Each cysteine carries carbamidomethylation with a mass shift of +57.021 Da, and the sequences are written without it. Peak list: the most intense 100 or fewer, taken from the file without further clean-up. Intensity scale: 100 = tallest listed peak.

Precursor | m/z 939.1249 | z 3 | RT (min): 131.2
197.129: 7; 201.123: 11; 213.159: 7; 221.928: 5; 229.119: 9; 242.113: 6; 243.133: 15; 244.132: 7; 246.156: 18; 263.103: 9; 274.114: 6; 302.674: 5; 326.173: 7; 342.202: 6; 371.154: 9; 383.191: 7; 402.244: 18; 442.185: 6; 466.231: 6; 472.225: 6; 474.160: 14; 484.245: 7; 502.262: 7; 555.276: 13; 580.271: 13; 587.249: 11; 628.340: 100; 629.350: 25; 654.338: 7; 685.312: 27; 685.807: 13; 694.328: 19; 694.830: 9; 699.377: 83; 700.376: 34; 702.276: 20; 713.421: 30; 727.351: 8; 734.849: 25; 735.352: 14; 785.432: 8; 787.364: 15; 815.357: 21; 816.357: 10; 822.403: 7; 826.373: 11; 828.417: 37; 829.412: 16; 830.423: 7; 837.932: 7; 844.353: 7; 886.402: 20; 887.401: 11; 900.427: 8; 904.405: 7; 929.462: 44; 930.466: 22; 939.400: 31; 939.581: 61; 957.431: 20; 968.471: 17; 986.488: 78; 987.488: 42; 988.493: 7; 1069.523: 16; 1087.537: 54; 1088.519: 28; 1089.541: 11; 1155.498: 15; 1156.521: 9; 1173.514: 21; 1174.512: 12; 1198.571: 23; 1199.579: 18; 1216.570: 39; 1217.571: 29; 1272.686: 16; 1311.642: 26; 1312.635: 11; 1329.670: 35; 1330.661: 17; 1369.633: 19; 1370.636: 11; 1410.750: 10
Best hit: IDWGDDIAASEITVLETGTEAPEGVAR, almost certain
Modified residues: none
Monoisotopic mass: 2814.3559 Da
Mass error: -1.1 ppm
Bond coverage: 18 of 26
Order not shown by the fragments: I1-D2, W3-G4, S10-E11, I12-V14, P22-E23, G24-V25, A26-R27
Marked peaks: a2 201.123 | int(VL) 213.159 | b2 229.119 | int(EI) 243.133 | y2 246.156 | int(VLE) 342.202 | int(PEGV) 383.191 | y4 402.244 | b4 472.225 | int(DWGD) 474.160 | b5 587.249 | y6 628.340 | y7 699.377 | y7 13C 700.376 | b6 702.276 | a7 787.364 | b7 815.357 | b7 13C 816.357 | y8 828.417 | b8 886.402 | b8 13C 887.401 | y9 929.462 | y9 13C 930.466 | b9 957.431 | y10-H2O 968.471 | y10 986.488 | y10 13C 987.488 | y10 13C2 988.493 | y11-H2O 1069.523 | y11 1087.537 | b11-H2O 1155.498 | b11 1173.514 | b11 13C 1174.512 | y12-H2O 1198.571 | y12-H2O 13C 1199.579 | y12 1216.570 | y12 13C 1217.571 | y13-H2O 1311.642 | y13-H2O 13C 1312.635 | y13 1329.670 | b13-H2O 1369.633 | b13-H2O 13C 1370.636 | y14-H2O 1410.750

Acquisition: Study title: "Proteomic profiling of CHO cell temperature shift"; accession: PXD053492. The biological source of the sample is Cricetulus griseus. The sample was digested using trypsin. How were the spectra acquired? On Orbitrap Eclipse, using HCD.